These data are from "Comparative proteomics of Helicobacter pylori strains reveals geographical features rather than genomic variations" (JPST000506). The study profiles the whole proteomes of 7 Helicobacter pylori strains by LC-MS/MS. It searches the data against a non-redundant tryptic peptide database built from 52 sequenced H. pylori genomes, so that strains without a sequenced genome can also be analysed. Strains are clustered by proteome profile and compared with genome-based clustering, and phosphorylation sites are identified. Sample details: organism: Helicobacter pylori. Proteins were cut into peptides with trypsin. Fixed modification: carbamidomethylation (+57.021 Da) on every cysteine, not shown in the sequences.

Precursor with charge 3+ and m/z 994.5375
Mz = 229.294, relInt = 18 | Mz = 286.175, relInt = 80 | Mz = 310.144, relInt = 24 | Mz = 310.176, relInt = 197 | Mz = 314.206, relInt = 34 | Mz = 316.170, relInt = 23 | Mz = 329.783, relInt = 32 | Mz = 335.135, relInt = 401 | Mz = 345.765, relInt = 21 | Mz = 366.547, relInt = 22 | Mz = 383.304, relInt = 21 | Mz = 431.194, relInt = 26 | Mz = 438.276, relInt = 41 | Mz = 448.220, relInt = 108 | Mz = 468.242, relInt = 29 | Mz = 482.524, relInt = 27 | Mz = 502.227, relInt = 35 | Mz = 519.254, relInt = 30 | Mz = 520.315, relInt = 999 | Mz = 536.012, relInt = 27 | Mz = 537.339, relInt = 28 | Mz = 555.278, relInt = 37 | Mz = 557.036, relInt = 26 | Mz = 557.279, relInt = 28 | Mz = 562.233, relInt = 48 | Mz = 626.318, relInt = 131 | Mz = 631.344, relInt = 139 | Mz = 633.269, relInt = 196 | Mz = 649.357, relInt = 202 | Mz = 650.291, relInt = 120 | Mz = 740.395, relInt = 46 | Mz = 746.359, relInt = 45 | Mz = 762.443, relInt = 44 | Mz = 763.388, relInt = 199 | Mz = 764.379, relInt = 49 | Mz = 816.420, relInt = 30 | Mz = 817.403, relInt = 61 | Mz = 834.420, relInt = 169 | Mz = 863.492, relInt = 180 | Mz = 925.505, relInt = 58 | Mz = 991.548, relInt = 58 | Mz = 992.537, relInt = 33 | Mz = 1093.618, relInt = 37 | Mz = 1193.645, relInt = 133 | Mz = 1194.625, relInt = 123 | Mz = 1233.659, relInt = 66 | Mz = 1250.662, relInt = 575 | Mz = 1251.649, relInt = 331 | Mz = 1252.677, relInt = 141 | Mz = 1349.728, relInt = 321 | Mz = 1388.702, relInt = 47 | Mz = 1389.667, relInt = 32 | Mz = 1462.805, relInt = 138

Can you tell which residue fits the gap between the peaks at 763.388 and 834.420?
Observed 71.032, residue mass 71.037, matched to alanine (A).

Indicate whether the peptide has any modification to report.
No reportable modification.

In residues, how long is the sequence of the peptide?
28 residues long.

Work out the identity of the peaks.
310.176 y2 +YK, 520.315 y4 +PI, 649.357 y5 +E, 762.443 y6 +I, 863.492 y7 +T, 991.548 y8 +Q, 1193.645 y10 +TT, 1250.662 y11 +G, 1349.728 y12 +V, 1462.805 y13 +L, 335.135 b3 +NGY, 448.220 b4 +L, 650.291 b6 +MA, 763.388 b7 +I, 834.420 b8 +A, 631.344 y5-H2O, 431.194 b4-NH3, 562.233 b5-NH3, 633.269 b6-NH3, 746.359 b7-NH3, 816.420 b8-H2O, 817.403 b8-NH3, 1388.702 b14-H2O, 1389.667 b14-NH3, 314.206 int. ISI, 316.170 int. LMA

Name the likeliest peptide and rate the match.
NGYLMAIAPTSSISILVGTTQTIEPIYK
Confidence: 99%

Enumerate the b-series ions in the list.
b3, b4, b6, b7 and b8.

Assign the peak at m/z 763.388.
The ion b7 accounts for m/z 763.388: the first 7 residues (NGYLMAI), charge 1+.

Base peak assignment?
The signal at m/z 520.315 is annotated y4: the last 4 residues (PIYK), charge 1+.

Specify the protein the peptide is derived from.
Ribonucleoside-diphosphate reductase subunit alpha (nrdA, P55982, Helicobacter pylori), residues 651 to 678.